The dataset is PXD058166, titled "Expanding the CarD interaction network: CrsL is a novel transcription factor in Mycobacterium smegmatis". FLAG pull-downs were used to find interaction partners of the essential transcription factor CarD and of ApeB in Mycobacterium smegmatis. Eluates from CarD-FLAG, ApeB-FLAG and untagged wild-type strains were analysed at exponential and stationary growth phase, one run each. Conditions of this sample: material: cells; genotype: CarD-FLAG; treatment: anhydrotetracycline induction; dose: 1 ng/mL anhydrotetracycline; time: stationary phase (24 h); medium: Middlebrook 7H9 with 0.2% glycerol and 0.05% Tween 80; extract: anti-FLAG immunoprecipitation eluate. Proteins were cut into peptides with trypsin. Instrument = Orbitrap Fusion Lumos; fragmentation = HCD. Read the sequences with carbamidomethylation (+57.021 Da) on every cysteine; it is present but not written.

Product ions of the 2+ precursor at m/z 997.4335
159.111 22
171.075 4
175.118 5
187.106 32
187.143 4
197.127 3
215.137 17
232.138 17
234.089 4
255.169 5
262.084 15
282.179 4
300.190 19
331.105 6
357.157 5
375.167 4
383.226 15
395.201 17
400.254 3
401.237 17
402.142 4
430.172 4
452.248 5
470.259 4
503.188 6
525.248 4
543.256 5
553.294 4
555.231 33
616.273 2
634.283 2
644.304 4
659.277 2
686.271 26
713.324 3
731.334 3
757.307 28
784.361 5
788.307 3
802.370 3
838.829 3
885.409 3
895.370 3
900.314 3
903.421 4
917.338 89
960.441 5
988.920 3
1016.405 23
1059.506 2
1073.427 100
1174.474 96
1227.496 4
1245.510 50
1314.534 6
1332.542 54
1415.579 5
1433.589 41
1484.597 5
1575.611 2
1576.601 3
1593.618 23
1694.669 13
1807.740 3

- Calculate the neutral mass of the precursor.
  Mass (neutral) 1992.852 Da, computed as (m/z − 1.00728) × 2.

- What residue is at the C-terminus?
  Arginine (R).

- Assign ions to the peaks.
  y1 = 175.118; y2 = 232.138; y3 = 395.201; y4 = 555.231; y5 = 686.271; y6 = 757.307; y7 = 917.338; y8 = 1016.405; y9 = 1073.427; y10 = 1174.474; y11 = 1245.510; y12 = 1332.542; y13 = 1433.589; y14 = 1593.618; y15 = 1694.669; y16 = 1807.740; b2 = 187.106; b3 = 300.190; b4 = 401.237; y7-NH3 = 900.314; y11-H2O = 1227.496; y12-H2O = 1314.534; y13-H2O = 1415.579; y14-H2O = 1575.611; y14-NH3 = 1576.601; y14-H2O++ = 788.307; y15-H2O++ = 838.829; y16-H2O++ = 895.370; b3-H2O = 282.179; b4-H2O = 383.226; b5-H2O = 543.256; b6-H2O = 644.304; b7-H2O = 731.334; b8-H2O = 802.370; b9-H2O = 903.421; b10-H2O = 960.441; b11-H2O = 1059.506; a2 = 159.111; precursor-NH3++ = 988.920; int(LT-CO) = 187.143; int(LT-H2O) = 197.127; int(LT) = 215.137; int(TC-CO) = 234.089; int(TC) = 262.084; int(LTC-H2O) = 357.157; int(LTC) = 375.167

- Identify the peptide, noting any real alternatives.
  SVLTCTSATGVCAMCYGR - 0.99

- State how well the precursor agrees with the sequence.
  Computed m/z 997.4336, giving -0.1 ppm error.

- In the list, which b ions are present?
  b2, b3 and b4.